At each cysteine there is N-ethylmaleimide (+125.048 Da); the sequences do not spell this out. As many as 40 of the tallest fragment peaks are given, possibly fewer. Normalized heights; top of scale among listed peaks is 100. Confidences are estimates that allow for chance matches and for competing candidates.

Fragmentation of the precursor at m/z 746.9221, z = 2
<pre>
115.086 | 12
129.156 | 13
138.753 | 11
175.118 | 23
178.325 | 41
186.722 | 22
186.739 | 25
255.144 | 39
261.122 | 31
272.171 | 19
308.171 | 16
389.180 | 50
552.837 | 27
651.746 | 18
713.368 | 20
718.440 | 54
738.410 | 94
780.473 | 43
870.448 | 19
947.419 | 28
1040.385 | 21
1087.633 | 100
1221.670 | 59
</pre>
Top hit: PYQPARPQIVAPR
How sure: 90%
Modifications: none | Chemical formula: C68H109N21O17 | Monoisotopic mass: 1491.8310 Da | Share of listed intensity explained: 64% | Bond coverage: 5 of 12 | Species: Rhodotorula toruloides | Residues whose order the peaks leave open: P1-Y2, P4-R6, P7-A11
Explained peaks:
y1	175.118
y2	272.171
y7	780.473
y10 2+	552.837
b2	261.122
b3	389.180
b6	713.368
b11	1221.670
y2-NH3	255.144
y10-NH3	1087.633
prec-NH3 2+	738.410

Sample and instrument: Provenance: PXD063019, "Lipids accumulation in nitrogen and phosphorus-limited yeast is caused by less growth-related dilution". Species in the dataset: Yarrowia lipolytica and Rhodotorula toruloides. Sample conditions: strain: IFO0880; material: cells; method: label-free data-dependent acquisition, Orbitrap Fusion Lumos. Proteolysis was carried out with trypsin. Fragmentation technique: HCD.